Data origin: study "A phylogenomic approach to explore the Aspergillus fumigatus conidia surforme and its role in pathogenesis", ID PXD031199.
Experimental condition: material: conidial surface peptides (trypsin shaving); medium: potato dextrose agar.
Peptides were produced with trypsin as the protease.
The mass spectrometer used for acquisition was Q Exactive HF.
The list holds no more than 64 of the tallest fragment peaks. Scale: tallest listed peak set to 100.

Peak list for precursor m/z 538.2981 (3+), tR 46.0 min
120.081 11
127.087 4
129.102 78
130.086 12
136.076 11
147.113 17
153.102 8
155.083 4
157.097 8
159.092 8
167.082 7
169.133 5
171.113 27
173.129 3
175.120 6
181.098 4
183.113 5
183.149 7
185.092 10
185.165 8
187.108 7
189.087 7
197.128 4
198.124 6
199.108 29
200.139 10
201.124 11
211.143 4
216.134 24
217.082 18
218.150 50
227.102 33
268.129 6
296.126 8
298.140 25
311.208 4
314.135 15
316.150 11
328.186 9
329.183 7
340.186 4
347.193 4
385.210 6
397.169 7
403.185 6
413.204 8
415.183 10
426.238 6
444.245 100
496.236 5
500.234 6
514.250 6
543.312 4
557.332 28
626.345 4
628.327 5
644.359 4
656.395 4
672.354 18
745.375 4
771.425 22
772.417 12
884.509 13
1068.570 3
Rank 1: TPSEVSKIVDIPEAK
Confidence: high
PTMs: none | Theoretical neutral mass: 1611.8720 Da | Error: +0.3 ppm | Share of listed intensity explained: 85% | Measured neutral mass: 1611.872 Da
Marked peaks:
y1 147.11
y2 218.15
y3 347.19
y4 444.25
y5 557.33
y6 672.35
y7 771.43
y8 884.51
b2 199.11
b4 415.18
b5 514.25
y1-H2O 129.10
y1-NH3 130.09
y2-H2O 200.14
y2-NH3 201.12
y3-H2O 329.18
y4-H2O 426.24
b2-H2O 181.10
b3-H2O 268.13
b4-H2O 397.17
b5-H2O 496.24
a2 171.11
int. PS-CO 157.10
int. PS-H2O 167.08
int. IP-CO 183.15
int. PS 185.09
int. VS 187.11
int. SE-CO 189.09
int. SK-H2O 198.12
int. IP 211.14
int. SK 216.13
int. SE 217.08
int. PE 227.10
int. PSE-H2O 296.13
int. PEA 298.14
int. PSE 314.14
int. SEV 316.15
int. IVD 328.19
int. IPE 340.19
int. SEVS 403.19
int. PSEV 413.20
int. PSEVS 500.23
int. PSEVSK 628.33